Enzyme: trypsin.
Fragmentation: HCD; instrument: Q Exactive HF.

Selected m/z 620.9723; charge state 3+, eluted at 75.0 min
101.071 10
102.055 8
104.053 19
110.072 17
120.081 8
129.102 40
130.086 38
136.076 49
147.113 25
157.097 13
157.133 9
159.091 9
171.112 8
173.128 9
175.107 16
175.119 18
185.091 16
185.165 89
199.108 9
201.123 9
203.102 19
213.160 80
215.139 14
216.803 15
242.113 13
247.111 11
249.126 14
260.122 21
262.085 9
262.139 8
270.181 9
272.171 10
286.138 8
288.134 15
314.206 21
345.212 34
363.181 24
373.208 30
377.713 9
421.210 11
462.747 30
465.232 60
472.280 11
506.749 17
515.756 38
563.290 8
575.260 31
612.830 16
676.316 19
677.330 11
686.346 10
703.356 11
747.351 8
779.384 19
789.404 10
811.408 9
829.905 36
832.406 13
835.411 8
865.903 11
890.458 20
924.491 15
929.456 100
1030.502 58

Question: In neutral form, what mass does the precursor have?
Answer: 1859.895 Da = 3 × (m/z − 1.00728).

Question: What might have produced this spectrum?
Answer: TTTWQRPTAAATPDGMR (99%)

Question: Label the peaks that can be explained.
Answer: 829.905 y15++, 575.260 y5, 363.181 y3, 203.102 b2, 779.384 y14++, 676.316 y6, 104.053 Imm-M, 175.119 y1, 185.091 b2-H2O, 175.107 a2, 288.134 y5++, 686.346 y13++, 101.071 Imm-Q, 159.091 Imm-W, 747.351 y7, 286.138 b3-H2O
Further peaks fit a co-eluting peptide: VLTPEEQLADK [z=2] - 147.113 y1, 213.160 b2, 262.139 y2, 314.206 b3, 832.406 y7, 929.456 y8, 1030.502 y9